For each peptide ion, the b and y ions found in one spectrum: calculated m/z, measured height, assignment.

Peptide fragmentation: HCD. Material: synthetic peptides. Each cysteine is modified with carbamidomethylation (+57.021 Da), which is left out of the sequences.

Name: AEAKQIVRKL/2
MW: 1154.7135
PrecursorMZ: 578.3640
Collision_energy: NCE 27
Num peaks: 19
201.09 120 b2
260.20 80 y2
272.12 60 b3
400.22 80 b4
416.30 130 y3
442.81 160 y7++
448.77 60 b8++
478.32 999 y8++
512.82 480 b9++
515.37 170 y4
528.28 90 b5
542.85 60 y9++
628.45 260 y5
641.36 80 b6
740.43 50 b7
756.51 579 y6
884.60 100 y7
896.53 80 b8
955.64 110 y8

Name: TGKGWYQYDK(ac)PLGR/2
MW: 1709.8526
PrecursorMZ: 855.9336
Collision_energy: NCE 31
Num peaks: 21
159.08 20 b2
175.12 100 y1
232.14 190 y2
287.17 210 b3
344.19 300 b4
442.28 669 y4
530.27 260 b5
612.38 999 y5
693.34 170 b6
727.41 250 y6
776.90 250 y12++
805.41 50 y13++
821.39 90 b7
890.47 519 y7
984.46 40 b8
1018.53 539 y8
1099.48 110 b9
1181.59 919 y9
1269.59 110 b10
1367.67 240 y10
1424.70 649 y11

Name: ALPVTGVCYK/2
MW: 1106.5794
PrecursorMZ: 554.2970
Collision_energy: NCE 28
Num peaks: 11
147.11 20 y1
185.13 60 b2
282.18 20 b3
310.18 10 y2
462.24 999 y8++
470.21 50 y3
569.28 20 y4
626.30 100 y5
727.34 559 y6
826.41 120 y7
923.47 260 y8

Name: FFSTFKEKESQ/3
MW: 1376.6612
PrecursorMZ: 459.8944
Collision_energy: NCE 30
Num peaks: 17
147.08 559 y1
234.11 230 y2
295.14 140 b2
363.15 30 y3
374.70 60 y6++
448.23 220 y7++
483.22 20 b4
491.25 120 y4
498.75 240 y8++
542.27 999 y9++
615.80 789 y10++
616.30 539 b10++
620.29 230 y5
748.38 250 y6
895.45 160 y7
996.50 60 y8
1083.53 20 y9

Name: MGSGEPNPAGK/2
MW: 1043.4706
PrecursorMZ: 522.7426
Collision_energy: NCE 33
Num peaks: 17
147.11 20 y1
189.07 240 b2
204.13 120 y2
275.17 30 y3
276.10 100 b3
292.16 60 y6++
333.12 20 b4
372.22 420 y4
462.17 60 b5
486.27 40 y5
583.32 999 y6
673.26 20 b7
712.36 50 y7
769.38 200 y8
841.35 10 b9
856.42 280 y9
913.44 629 y10

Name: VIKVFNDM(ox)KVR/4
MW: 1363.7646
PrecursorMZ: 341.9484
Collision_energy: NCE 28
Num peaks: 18
175.12 170 y1
213.16 160 b2
274.19 280 y2
275.16 470 y4++
332.68 70 y5++
341.25 90 b3
342.18 270 y8+++
384.88 210 y9+++
389.70 200 y6++
402.28 180 y3
422.57 180 y10+++
463.23 629 y7++
512.77 999 y8++
549.32 100 y4
576.81 629 y9++
664.34 120 y5
778.39 290 y6
925.46 150 y7

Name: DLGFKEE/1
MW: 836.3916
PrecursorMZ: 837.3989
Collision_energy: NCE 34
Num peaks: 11
148.06 30 y1
229.12 410 b2
277.10 30 y2
286.14 999 b3
405.20 679 y3
433.21 120 b4
552.27 90 y4
561.30 30 b5
609.29 110 y5
690.35 270 b6
722.37 60 y6

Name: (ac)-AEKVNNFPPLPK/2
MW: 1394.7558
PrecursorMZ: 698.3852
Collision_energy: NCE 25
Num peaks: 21
147.11 30 y1
243.10 20 b2
244.17 999 y2
357.25 30 y3
371.19 90 b3
423.21 50 b7++
454.30 100 y4
470.26 240 b4
471.74 100 b8++
520.26 10 b9++
551.36 619 y5
577.34 190 y10++
584.30 60 b5
625.33 10 b11++
641.86 130 y11++
812.47 70 y7
845.42 120 b7
926.51 370 y8
942.47 30 b8
1025.58 310 y9
1152.60 290 b10

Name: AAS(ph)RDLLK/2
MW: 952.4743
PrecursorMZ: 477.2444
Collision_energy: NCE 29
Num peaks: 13
143.08 50 b2
147.11 999 y1
260.20 220 y2
310.08 10 b3
322.71 20 y5++
373.28 270 y3
406.21 20 y6++
488.31 20 y4
581.21 60 b5
644.41 40 y5
694.29 130 b6
807.38 70 b7
811.41 20 y6

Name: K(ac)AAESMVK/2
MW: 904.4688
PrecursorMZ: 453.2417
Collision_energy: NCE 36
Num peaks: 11
147.11 779 y1
242.15 470 b2
246.18 679 y2
313.19 420 b3
377.22 210 y3
442.23 120 b4
464.25 519 y4
529.26 90 b5
593.30 210 y5
664.33 999 y6
735.37 859 y7

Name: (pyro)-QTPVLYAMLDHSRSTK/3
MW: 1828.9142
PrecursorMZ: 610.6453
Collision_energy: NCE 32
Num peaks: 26
104.05 10 immonium M
147.11 40 y1
213.09 40 b2
248.16 10 y2
310.14 180 b3
335.19 20 y3
358.20 100 y6++
409.21 320 b4
415.71 30 y7++
472.25 80 y8++
491.29 20 y4
522.29 70 b5
537.77 190 y9++
573.29 500 y10++
578.33 90 y5
654.82 819 y11++
685.36 10 b6
711.36 999 y12++
715.38 210 y6
760.90 260 y13++
809.42 140 y14++
830.41 150 y7
943.50 100 y8
1074.54 40 y9
1145.57 60 y10
1308.64 20 y11

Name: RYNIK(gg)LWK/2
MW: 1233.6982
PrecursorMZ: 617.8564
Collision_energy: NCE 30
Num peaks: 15
147.11 569 y1
320.17 30 b2
333.19 829 y2
395.22 60 b5++
434.21 60 b3
446.28 190 y3
451.76 90 b6++
544.80 290 b7++
547.30 290 b4
688.41 100 y4
789.44 500 b5
902.52 999 b6
915.54 40 y6
1078.60 30 y7
1088.60 529 b7

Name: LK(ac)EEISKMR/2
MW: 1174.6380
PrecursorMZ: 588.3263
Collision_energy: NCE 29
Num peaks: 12
175.12 100 y1
284.20 380 b2
413.24 100 b3
434.25 40 y3
446.73 30 y7++
521.29 210 y4
531.78 509 y8++
542.28 70 b4
634.37 140 y5
763.41 240 y6
892.46 999 y7
1062.56 80 y8

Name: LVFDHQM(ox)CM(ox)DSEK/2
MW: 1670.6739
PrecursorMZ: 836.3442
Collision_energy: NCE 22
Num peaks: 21
147.11 89 y1
213.16 164 b2
363.19 367 y3
475.26 101 b4
478.21 76 y4
599.22 392 y9++
612.31 177 b5
656.73 253 y10++
698.77 177 b11++
730.27 999 y11++
740.37 101 b6
763.29 89 b12++
779.80 101 y12++
785.28 126 y6
887.41 89 b7
932.32 114 y7
1060.37 139 y8
1197.43 101 y9
1309.50 215 b10
1312.46 101 y10
1525.58 126 b12